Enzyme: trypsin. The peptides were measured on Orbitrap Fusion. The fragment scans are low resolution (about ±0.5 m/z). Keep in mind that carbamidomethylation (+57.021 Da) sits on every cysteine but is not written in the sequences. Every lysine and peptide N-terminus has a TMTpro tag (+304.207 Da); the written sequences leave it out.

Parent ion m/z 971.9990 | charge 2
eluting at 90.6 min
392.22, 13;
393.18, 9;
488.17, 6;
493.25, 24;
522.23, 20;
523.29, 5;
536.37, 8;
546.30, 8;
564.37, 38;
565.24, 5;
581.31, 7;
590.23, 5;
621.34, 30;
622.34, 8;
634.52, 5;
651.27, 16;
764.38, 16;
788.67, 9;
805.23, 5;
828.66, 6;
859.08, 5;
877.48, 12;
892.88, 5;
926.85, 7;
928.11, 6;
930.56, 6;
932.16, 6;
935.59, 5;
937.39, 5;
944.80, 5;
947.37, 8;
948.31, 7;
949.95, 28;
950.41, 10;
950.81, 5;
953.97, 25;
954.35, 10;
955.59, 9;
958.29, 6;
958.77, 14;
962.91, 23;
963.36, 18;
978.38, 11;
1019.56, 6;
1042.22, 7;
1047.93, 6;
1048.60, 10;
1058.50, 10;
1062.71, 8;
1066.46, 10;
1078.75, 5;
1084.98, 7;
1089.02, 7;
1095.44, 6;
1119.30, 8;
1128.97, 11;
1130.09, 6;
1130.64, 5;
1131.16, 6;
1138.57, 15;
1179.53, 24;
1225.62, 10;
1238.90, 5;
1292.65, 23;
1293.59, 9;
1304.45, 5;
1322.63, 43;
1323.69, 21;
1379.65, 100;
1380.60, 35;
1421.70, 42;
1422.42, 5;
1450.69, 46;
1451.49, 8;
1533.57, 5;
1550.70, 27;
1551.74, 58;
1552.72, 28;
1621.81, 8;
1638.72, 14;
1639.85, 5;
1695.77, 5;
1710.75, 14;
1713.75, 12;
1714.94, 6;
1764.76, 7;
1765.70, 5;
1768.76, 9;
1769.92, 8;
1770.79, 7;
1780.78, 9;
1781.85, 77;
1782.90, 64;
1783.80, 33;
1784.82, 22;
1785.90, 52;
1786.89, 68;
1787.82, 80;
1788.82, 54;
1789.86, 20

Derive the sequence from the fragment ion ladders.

A neutral mass of 1941.983 Da follows from the precursor at m/z 971.9990 with charge 2+.

In the y series, reading runs from the C-terminus and begins at water plus a proton (19.018):
y? 393.18: +374.16 = a gap, not read here
y? 522.23: +129.05 = E
y? 651.27: +129.04 = E
y? 764.38: +113.11 = L/I
y? 877.48: +113.10 = L/I
y? 978.38: +100.90 = T
y? 1138.57: +160.19 = C(+57.02)
y? 1225.62: +87.05 = S
y? 1322.63: +97.01 = P
y? 1379.65: +57.02 = G
y? 1450.69: +71.04 = A
y? 1551.74: +101.05 = T
From the last y ion up to MH+: 391.25 = S with the terminal +304.21

The b ions, taken from the N-terminus, build up from a proton (1.007):
b1 392.22: +391.21 = S with the terminal +304.21
b2 493.25: +101.03 = T
b3 564.37: +71.12 = A
b4 621.34: +56.97 = G
b? 1066.46: +445.12 = a gap, not read here
b? 1179.53: +113.07 = L/I
b? 1292.65: +113.12 = L/I
b? 1421.70: +129.05 = E
b? 1550.70: +129.00 = E
b? 1621.81: +71.11 = A
b? 1768.76: +146.95 = F
Taking water and the last b ion from MH+ leaves 156.22 = R

The matched peptide is STAGPSCTLLEEAFR, calculated mass 1941.979 Da. Note that the steps do not separate L from I.

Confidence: firm
Peak assignments: 392.22 = b1, 393.18 = y3, 493.25 = b2, 522.23 = y4, 523.29 = y4+i, 536.37 = a3, 546.30 = b3-H2O, 564.37 = b3, 565.24 = b3+i, 621.34 = b4, 622.34 = b4+i, 651.27 = y5, 764.38 = y6, 877.48 = y7, 937.39 = a7, 947.37 = b7-H2O, 962.91 = p-H2O²⁺, 978.38 = y8, 1066.46 = b8, 1138.57 = y9, 1179.53 = b9, 1225.62 = y10, 1292.65 = b10, 1293.59 = b10+i, 1322.63 = y11, 1323.69 = y11+i, 1379.65 = y12, 1380.60 = y12+i, 1421.70 = b11, 1450.69 = y13, 1550.70 = b12, 1551.74 = y14, 1552.72 = y14+i, 1621.81 = b13, 1768.76 = b14, 1769.92 = b14+i